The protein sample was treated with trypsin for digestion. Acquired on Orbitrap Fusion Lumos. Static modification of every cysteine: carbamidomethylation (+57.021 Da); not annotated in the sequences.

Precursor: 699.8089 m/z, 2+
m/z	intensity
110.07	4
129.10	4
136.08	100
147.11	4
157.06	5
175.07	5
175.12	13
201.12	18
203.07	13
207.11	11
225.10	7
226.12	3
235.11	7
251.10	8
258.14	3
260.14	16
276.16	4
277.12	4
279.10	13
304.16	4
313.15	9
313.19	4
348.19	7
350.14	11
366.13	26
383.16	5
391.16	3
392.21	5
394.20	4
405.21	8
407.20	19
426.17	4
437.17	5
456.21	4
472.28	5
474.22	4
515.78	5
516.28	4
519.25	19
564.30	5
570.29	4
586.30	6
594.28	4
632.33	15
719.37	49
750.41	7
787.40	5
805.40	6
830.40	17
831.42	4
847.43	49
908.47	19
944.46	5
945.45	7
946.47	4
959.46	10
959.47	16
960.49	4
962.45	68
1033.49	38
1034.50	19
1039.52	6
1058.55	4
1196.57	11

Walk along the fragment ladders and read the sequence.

The neutral mass is 1397.603 Da for the 2+ precursor at m/z 699.8089.

Reading the y ions from the C-terminus, with water plus a proton (19.018) as the start:
y1 175.12: +156.10 = R
y2 304.16: +129.04 = E
y3 405.21: +101.05 = T
y4 519.25: +114.04 = N
y5 632.33: +113.08 = L/I
y6 719.37: +87.04 = S
y7 847.43: +128.06 = Q
y8 962.45: +115.02 = D
y9 1033.49: +71.04 = A
From the end of the y ladder to the whole peptide (MH+): 365.12 = a gap (residues unknown)

The b ions, taken from the N-terminus, build up from a proton (1.007):
b2 203.07: +202.06 = a gap that fits A + M, or D + S (order open)
b3 366.13: +163.06 = Y
b4 437.17: +71.04 = A

Combined: [202.06 Da]YADQSLNTER. These steps give only the mass of each gap. L = Leu or Ile.

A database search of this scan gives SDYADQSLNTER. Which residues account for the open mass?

202.06 = SD (calculated 202.059)
Total: 1397.606 Da calculated, 1397.603 Da from the precursor.

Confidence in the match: 99%
Fragment matches: 175.12 y(1), 304.16 y(2), 405.21 y(3), 519.25 y(4), 632.33 y(5), 719.37 y(6), 847.43 y(7), 962.45 y(8), 1033.49 y(9), 203.07 b(2), 366.13 b(3), 437.17 b(4), 830.40 y(7)-NH3, 175.07 a(2), 201.12 internal SL, 207.11 internal YA-CO, 235.11 internal YA, 251.10 internal DY-CO, 279.10 internal DY, 350.14 internal DYA, 136.08 Imm-Y